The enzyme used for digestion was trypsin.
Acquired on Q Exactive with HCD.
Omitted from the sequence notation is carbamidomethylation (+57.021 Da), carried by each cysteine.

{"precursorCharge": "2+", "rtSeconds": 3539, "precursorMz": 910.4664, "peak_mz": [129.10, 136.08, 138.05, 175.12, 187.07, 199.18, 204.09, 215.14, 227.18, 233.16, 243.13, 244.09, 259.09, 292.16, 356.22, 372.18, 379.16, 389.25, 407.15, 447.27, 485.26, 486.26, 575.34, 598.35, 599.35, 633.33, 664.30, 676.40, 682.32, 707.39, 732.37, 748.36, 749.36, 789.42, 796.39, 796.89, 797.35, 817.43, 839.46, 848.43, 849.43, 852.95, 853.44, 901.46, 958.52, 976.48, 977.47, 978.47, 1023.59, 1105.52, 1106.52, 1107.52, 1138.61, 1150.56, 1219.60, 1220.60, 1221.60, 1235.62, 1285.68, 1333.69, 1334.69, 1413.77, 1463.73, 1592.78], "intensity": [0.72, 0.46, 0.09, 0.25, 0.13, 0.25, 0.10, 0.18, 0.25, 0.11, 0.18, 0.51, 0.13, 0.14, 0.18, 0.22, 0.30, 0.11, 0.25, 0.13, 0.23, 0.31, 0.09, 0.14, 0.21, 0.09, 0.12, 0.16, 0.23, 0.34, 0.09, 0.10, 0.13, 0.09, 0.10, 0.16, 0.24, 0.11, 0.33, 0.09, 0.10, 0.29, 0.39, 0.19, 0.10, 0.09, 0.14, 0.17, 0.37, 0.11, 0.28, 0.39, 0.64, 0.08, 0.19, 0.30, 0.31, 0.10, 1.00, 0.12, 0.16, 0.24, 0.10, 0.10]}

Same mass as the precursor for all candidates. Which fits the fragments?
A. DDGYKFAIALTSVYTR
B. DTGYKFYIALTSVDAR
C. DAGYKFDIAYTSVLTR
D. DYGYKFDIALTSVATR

Best fit: C
b and y ions with a match: 5 for A, 2 for B, 17 for C and 2 for D.

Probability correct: 0.99
Peak annotations:
- 136.08: imm Y
- 175.12: y1
- 187.07: b2
- 215.14: int(LT)
- 244.09: b3
- 292.16: int(YK)
- 379.16: a4
- 389.25: y3
- 407.15: b4
- 575.34: y5
- 664.30: b6-H2O
- 676.40: y6
- 682.32: b6
- 707.39: y12++
- 797.35: b7
- 817.43: y14++
- 839.46: y7
- 852.95: y15++
- 901.46: precursor-H2O++
- 1023.59: y9
- 1138.61: y10
- 1285.68: y11
- 1413.77: y12